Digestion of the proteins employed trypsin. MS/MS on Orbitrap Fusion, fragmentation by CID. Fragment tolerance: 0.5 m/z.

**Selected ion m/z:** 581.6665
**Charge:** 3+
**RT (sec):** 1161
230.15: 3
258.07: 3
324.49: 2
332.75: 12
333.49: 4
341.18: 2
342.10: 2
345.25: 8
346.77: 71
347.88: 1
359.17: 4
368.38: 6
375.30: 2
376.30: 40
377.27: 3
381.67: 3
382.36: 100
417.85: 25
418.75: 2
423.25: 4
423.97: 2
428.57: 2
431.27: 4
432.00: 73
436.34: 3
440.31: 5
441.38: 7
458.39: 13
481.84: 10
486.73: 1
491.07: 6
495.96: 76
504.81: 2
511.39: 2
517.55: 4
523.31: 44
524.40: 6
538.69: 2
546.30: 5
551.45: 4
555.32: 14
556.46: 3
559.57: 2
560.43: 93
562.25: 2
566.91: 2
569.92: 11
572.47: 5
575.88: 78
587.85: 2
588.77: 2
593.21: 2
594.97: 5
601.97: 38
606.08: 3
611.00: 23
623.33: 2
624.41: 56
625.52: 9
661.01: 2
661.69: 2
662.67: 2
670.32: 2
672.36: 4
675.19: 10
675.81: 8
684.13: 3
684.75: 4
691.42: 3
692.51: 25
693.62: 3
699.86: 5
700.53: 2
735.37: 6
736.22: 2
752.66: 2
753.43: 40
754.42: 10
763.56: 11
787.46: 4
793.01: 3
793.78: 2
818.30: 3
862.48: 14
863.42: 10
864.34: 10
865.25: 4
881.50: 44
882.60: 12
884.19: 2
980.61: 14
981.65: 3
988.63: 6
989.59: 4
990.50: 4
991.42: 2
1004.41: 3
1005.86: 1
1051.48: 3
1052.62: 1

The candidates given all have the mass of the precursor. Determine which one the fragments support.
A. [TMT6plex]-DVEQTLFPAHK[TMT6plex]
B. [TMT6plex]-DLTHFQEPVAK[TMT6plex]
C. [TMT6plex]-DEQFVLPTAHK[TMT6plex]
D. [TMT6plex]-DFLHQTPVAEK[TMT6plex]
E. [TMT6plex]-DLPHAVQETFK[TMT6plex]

E fits best.

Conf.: very strong, 99%
Assigned peaks: b1 (345.25), b4++ (346.77), y1 (376.30), b5++ (382.36), b6++ (432.00), b2-H2O (440.31), b2 (458.39), y6-H2O++ (481.84), b7++ (495.96), y2 (523.31), y2 iso1 (524.40), b3 (555.32), b3 iso1 (556.46), b8++ (560.43), precursor-H2O+++ (575.88), y8++ (594.97), b9-H2O++ (601.97), b9++ (611.00), y3 (624.41), y3 iso1 (625.52), b4 (692.51), b4 iso1 (693.62), y4 (753.43), y4 iso1 (754.42), b5 (763.56), b6 (862.48), y5 (881.50), y5 iso1 (882.60), y6 (980.61), y6 iso1 (981.65)